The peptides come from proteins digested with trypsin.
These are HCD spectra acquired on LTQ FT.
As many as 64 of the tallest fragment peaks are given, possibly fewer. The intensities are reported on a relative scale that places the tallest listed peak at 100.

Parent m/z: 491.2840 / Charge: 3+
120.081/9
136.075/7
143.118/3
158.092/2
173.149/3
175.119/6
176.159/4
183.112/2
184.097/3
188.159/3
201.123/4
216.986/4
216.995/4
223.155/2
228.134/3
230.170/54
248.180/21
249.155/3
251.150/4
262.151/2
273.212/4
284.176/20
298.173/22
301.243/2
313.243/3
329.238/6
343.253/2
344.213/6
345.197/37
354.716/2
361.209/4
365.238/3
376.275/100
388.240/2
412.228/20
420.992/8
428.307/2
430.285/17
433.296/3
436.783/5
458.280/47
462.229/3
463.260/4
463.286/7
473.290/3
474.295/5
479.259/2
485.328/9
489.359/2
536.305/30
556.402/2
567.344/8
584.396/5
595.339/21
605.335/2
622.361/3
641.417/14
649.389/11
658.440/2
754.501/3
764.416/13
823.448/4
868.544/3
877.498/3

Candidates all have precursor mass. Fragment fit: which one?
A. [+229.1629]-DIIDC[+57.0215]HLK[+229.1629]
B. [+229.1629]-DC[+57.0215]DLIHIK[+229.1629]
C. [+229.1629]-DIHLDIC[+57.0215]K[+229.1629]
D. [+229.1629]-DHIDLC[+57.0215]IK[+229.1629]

C; [+229.1629]-DIHLDIC[+57.0215]K[+229.1629].

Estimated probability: 99%
Ions assigned: y1 376.275; y2 536.305; y3 649.389; y4 764.416; y5 877.498; b1 345.197; b2 458.280; b3 595.339; b3 2+ 298.173; b4 2+ 354.716; b5 823.448; b5 2+ 412.228; a2 430.285; a3 567.344; int(IH-CO) 223.155; int(IH) 251.150; int(IHLD) 479.259; cleaved tag 230.170